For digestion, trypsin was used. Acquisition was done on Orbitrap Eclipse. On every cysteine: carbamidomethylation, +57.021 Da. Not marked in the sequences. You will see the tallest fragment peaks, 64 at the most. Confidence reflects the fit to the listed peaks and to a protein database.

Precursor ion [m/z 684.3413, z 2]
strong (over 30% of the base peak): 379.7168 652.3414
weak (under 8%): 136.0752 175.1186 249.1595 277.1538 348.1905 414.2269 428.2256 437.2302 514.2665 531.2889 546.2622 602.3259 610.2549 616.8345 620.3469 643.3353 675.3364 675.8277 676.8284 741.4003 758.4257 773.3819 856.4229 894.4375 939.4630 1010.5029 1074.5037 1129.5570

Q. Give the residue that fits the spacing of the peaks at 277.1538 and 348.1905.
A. Measured gap 71.0367 versus residue mass 71.0371: a match to alanine (A).

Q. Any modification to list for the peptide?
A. Yes, it carries oxidation on M4 and deamidation on N5.

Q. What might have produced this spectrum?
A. YLAM[Oxidation]N[Deamidated]ARPTASR
Certainty: 99%
Lower-ranked matches: none

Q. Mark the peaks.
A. 175.1186 [y1], 531.2889 [y5], 758.4257 [y7], 379.7168 [y7^2], 437.2302 [y8^2], 546.2622 [y10^2], 277.1538 [b2], 348.1905 [b3], 610.2549 [b5], 514.2665 [y5-NH3], 741.4003 [y7-NH3], 856.4229 [y8-NH3], 428.2256 [y8-H2O^2], 1074.5037 [y10-NH3], 1129.5570 [b11-CH4SO], 249.1595 [a2], 652.3414 [p-CH4SO^2], 675.3364 [p-H2O^2], 675.8277 [p-NH3^2], 136.0752 [Imm-Y]

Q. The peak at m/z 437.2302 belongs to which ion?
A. The ion y8^2 gives the peak at m/z 437.2302; it corresponds to the last 8 residues (NARPTASR), charge 2+.